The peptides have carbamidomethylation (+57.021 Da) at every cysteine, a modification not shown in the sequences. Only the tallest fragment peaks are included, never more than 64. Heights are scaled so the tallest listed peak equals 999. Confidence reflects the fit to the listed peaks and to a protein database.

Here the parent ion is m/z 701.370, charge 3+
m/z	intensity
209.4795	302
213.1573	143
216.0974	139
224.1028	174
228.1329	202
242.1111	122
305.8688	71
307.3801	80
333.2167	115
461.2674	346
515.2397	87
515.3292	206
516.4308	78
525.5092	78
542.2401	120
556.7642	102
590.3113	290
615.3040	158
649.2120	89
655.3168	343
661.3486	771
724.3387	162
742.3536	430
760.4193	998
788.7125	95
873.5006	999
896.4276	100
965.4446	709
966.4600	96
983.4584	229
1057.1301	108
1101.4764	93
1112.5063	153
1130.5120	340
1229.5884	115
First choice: M[Oxidation]VSHALSPGSFVLVAEGASVK
Probability: 98%
PTMs: oxidation on M1 | Molecular formula: C93H152N24O29S | Calculated monoisotopic mass: 2101.0878 Da | Share of listed intensity explained: 82% | Bond coverage: 12 of 20 | Order not fixed by the main ion series: M1-A5, P8-G9, G17-A18, S19-K21
Interpreted peaks:
| m/z | ion |
|---|---|
| 873.5006 | y9 |
| 760.4193 | y8 |
| 661.3486 | y7 |
| 965.4446 | b10-18 |
| 742.3536 | b7 |
| 461.2674 | y5 |
| 655.3168 | b6 |
| 1130.5120 | b11 |
| 590.3113 | y6 |
| 983.4584 | b10 |
| 224.1028 | SPG-18 internal |
| 724.3387 | b7-18 |
| 615.3040 | b12^2 |
| 1112.5063 | b11-18 |
| 213.1573 | VL internal |
| 216.0974 | GAS internal |
| 242.1111 | SPG internal |
| 542.2401 | b5 |
| 333.2167 | y3 |
| 1229.5884 | b12 |
| 556.7642 | b11-18^2 |
| 896.4276 | b9 |

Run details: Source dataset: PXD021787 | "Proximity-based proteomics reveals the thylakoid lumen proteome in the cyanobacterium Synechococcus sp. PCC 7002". Species listed for the study: Synechococcus sp. and Picosynechococcus sp. PCC 7002. APEX2 proximity labelling was used to map the thylakoid lumen proteome of the cyanobacterium Synechococcus sp. PCC 7002. Biotinylated proteins from cells expressing lumen-targeted PsbU-APEX2 were compared with those from cells expressing cytoplasmic GFP-APEX2 (two independent samples each) by label-free proteomics. Conditions of this sample: strain: PCC 7002; material: cells; medium: A+ medium, 37 °C, continuous light; treatment: biotin-phenol 2.5 mM 30 min then H2O2 10 mM 1 min (APEX2 labelling); extract: streptavidin enrichment of biotinylated proteins, on-bead trypsin digest. Enzyme: trypsin. Data were collected on Q Exactive HF-X. Note that fragments of known charge are reported as if singly charged.